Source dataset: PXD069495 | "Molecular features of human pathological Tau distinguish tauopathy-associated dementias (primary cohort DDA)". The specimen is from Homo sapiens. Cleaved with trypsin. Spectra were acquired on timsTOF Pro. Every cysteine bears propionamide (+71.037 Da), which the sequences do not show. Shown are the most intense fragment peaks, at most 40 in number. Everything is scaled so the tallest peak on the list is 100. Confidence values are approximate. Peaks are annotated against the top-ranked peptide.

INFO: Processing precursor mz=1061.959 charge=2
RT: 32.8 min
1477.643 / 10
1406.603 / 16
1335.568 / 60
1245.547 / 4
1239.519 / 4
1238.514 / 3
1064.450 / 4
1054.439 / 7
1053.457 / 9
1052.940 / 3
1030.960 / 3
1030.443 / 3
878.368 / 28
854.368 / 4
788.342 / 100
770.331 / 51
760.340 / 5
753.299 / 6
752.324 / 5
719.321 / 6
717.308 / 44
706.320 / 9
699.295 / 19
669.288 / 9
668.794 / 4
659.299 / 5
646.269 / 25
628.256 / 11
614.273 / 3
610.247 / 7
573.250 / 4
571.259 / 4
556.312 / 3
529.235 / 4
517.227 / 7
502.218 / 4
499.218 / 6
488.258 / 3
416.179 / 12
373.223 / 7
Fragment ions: 373.223 (y3 +TPR), 706.320 (y6 +M[+15.9949]AD), 878.368 (y8 +GD), 1238.514 (y11 +SCV), 1335.568 (y12 +P), 1406.603 (y13 +A), 1477.643 (y14 +A), 854.368 (y16²⁺ +TE), 416.179 (b4), 517.227 (b5 +T), 646.269 (b6 +E), 717.308 (b7 +A), 788.342 (b8 +A), 1245.547 (b12), 499.218 (b5-H2O), 628.256 (b6-H2O), 699.295 (b7-H2O), 770.331 (b8-H2O), 1052.940 (p-H2O²⁺), 1239.519 (y11 isotope)
Call: SQEATEAAPSCVGDM[+15.9949]ADTPR, probability 90%
Theoretical neutral mass: 2121.8943 Da
Share of listed intensity explained: 81%
Precursor neutral mass: 2121.903 Da
Residues whose order the peaks leave open: S1-A4, S10-V12, G13-D14, M15-D17, T18-R20